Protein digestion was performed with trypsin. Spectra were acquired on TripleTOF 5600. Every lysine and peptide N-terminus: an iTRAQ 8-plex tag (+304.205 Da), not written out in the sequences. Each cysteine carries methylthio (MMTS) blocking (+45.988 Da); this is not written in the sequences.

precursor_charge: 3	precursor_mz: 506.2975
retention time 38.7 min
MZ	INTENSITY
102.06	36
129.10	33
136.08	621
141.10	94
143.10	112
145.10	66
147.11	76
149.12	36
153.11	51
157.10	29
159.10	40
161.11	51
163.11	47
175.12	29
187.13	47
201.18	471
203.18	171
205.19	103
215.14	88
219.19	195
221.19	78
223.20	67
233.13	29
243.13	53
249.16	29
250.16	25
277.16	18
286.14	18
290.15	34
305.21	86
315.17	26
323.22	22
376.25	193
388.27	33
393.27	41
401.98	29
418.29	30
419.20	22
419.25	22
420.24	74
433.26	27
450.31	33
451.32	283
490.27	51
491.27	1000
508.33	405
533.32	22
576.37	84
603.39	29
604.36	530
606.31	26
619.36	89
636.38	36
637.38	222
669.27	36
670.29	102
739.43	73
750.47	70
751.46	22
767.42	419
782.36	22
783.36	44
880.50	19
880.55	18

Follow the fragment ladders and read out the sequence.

At charge 3+, a precursor m/z of 506.2975 gives a neutral mass of 1515.871 Da.

From the C-terminus, the y series, with water plus one proton (19.018) as its origin:
y1 451.32: +432.30 = K(+304.21)
y2 508.33: +57.01 = G
y3 637.38: +129.05 = E
y4 750.47: +113.09 = L/I
From the last y ion to the intact peptide (MH+): 766.41 = a stretch of undetermined residues

b series read N-terminus first; origin at a proton (1.007):
b1 376.25: +375.24 = A with the terminal +304.21
b2 491.27: +115.02 = D
b3 604.36: +113.09 = L/I
b4 767.42: +163.06 = Y
b5 880.50: +113.08 = L/I
Remaining mass between the last b ion and MH+ - H2O: 618.37 = a gap consistent with K(+304.21) + W

We match the spectrum to ADLYLEGK, calculated mass 1515.876 Da. Caveat: nothing in these steps tells L from I.

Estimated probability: 99%
Annotation: 451.32 = y1 | 508.33 = y2 | 637.38 = y3 | 750.47 = y4 | 376.25 = b1 | 491.27 = b2 | 604.36 = b3 | 767.42 = b4 | 880.50 = b5 | 619.36 = y3-18 | 576.37 = a3 | 215.14 = internal LE-28 | 243.13 = internal LE | 102.06 = E immonium | 136.08 = Y immonium | 305.21 = whole tag